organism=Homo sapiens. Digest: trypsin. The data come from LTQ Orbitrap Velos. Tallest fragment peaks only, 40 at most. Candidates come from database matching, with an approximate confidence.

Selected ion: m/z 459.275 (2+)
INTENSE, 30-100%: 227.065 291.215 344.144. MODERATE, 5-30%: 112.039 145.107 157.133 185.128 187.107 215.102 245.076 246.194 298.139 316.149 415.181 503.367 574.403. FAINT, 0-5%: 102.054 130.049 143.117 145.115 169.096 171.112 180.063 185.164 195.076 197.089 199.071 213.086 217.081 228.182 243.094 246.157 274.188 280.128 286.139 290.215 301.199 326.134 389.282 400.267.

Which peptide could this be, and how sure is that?
(+42.01)-SDVAIVK(+144.10) [98%]

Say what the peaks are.
102.054: a1
130.049: b1
143.117: internal-VA-CO
157.133: internal-AI-CO
171.112: internal-VA
185.128: internal-AI
187.107: internal-DV-CO
215.102: internal-DV
217.081: a2
227.065: b2-H2O
245.076: b2
274.188: y1-NH3
286.139: internal-DVA
291.215: y1
316.149: a3
326.134: b3-H2O
344.144: b3
415.181: b4
503.367: y3
574.403: y4

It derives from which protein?
RAC-alpha serine/threonine-protein kinase (AKT1, P31749), residues 2 to 8.

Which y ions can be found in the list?
y1, y3 and y4.

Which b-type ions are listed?
b1, b2, b3 and b4.

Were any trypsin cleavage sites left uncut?
Zero missed sites.